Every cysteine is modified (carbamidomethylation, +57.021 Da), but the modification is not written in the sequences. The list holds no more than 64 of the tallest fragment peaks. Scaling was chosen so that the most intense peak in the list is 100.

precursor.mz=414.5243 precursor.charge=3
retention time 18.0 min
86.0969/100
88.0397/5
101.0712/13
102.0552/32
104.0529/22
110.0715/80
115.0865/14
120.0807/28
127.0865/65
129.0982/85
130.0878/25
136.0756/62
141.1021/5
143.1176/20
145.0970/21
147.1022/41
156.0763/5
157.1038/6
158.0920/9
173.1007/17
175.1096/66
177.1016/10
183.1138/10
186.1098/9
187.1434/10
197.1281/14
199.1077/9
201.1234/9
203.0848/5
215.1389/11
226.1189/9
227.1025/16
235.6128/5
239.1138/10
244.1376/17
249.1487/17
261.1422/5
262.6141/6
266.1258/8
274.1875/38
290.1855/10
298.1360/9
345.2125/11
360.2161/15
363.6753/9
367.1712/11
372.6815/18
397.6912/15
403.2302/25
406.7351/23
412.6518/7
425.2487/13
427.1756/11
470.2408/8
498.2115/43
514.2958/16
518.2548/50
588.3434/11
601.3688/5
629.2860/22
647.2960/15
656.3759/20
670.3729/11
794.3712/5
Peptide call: MTHGAPEDEVR (99%)
Modified residues: none
Calculated mass: 1240.5506 Da
Precursor error: +0.3 ppm
Explained intensity: 32%
Cleavages seen: 6 of 10
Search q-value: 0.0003
Precursor neutral mass: 1240.551 Da
Residues the ladder does not order: M1-G4, V10-R11
Peak identities: immonium H = 110.0715, y4 = 518.2548, b5 = 498.2115, y2 = 274.1875, immonium E = 102.0552, y3 = 403.2302, y5-18 = 629.2860, immonium M = 104.0529, y6^2 = 372.6815, y5 = 647.2960, int THGA = 367.1712, b4 = 427.1756, b6^2 = 298.1360, y1-17 = 158.0920, y6-18^2 = 363.6753, int GAP = 226.1189, int HGA = 266.1258, immonium D = 88.0397

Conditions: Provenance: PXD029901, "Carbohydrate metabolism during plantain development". The sample was sourced from Musa AAB Group. The sample: material: fruit pulp; extract: phenol extraction, ammonium acetate precipitation, tryptic digest. Proteolytic enzyme: trypsin. For these measurements the instrument was Q Exactive.